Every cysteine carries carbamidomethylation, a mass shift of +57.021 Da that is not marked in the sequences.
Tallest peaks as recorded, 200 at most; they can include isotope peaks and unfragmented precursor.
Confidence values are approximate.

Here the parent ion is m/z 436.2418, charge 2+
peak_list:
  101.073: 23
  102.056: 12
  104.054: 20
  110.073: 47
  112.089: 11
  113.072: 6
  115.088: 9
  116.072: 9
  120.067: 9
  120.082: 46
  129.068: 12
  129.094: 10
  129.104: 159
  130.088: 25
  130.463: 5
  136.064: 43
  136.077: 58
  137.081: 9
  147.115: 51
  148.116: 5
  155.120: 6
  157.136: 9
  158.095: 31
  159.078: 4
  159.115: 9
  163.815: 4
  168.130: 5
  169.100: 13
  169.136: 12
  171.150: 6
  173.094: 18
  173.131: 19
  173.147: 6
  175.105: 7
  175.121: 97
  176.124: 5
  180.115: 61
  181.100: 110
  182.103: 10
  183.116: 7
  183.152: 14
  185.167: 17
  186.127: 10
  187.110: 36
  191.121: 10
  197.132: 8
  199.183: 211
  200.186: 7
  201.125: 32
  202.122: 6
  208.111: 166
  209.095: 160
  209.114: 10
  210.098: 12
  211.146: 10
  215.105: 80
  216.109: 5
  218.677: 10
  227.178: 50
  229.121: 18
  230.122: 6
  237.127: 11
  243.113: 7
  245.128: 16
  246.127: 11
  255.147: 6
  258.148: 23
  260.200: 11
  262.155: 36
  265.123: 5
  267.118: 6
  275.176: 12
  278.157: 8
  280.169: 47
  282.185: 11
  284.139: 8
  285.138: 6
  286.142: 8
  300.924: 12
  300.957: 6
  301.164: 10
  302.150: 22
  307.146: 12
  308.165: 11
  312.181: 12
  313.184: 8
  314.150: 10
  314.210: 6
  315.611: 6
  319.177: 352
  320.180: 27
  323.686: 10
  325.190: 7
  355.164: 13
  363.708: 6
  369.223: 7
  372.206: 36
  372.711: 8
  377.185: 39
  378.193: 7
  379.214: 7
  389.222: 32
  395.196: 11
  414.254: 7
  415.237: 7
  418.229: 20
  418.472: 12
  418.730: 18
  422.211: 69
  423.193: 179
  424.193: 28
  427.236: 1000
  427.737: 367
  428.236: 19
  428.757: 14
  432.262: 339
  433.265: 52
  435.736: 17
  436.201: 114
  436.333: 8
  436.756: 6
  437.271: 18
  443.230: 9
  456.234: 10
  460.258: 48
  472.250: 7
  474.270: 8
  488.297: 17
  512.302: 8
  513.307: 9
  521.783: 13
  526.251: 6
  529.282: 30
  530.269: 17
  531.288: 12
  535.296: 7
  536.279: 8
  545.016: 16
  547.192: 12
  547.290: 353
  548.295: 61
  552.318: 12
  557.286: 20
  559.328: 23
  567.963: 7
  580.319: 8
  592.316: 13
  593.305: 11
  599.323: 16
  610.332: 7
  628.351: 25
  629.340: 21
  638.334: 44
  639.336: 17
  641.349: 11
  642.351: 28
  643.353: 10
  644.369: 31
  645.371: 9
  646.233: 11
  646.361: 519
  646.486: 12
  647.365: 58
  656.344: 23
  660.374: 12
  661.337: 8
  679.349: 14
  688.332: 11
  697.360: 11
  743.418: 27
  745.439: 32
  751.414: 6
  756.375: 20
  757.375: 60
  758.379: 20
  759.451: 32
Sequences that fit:
#1 QPVDLGSR [high, 99%]
Modified residues: none
Elemental formula: C36H62N12O13
Calculated monoisotopic mass: 870.4559 Da
Precursor error: +15.0 ppm
Bond coverage: 7 of 7
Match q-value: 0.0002
Precursor neutral mass: 870.469 Da
Peaks accounted for:
  175.121 y1
  262.155 y2
  319.177 y3
  432.262 y4
  547.290 y5
  646.361 y6
  323.686 y6++
  743.418 y7
  325.190 b3
  610.332 b6
  697.360 b7
  158.095 y1-NH3
  245.128 y2-NH3
  301.164 y3-H2O
  302.150 y3-NH3
  414.254 y4-H2O
  415.237 y4-NH3
  529.282 y5-H2O
  530.269 y5-NH3
  628.351 y6-H2O
  629.340 y6-NH3
  208.111 b2-H2O
  209.095 b2-NH3
  308.165 b3-NH3
  422.211 b4-H2O
  423.193 b4-NH3
  535.296 b5-H2O
  536.279 b5-NH3
  592.316 b6-H2O
  593.305 b6-NH3
  679.349 b7-H2O
  101.073 a1
  427.236 parent-H2O++
  169.136 PV-CO internal
  187.110 VD-CO internal
  197.132 PV internal
  201.125 DL-CO internal
  215.105 VD internal
  229.121 DL internal
  258.148 LGS internal
  286.142 DLG internal
  112.089 R-NH3 immonium
  176.124 y1 isotope
  209.114 b2-H2O isotope
  210.098 b2-NH3 isotope
  216.109 VD internal isotope
  230.122 DL internal isotope
  320.180 y3 isotope
  424.193 b4-NH3 isotope
  427.737 parent-H2O++ isotope
  428.236 parent-H2O++ 2nd isotope
  433.265 y4 isotope
  548.295 y5 isotope
  647.365 y6 isotope

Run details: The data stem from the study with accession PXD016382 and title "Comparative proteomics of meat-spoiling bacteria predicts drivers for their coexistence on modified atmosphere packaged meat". The sample: material: bacterial cells; medium: meat simulation medium; time: exponential growth phase. The proteins underwent trypsin digestion. Acquired on Q Exactive HF-X with HCD.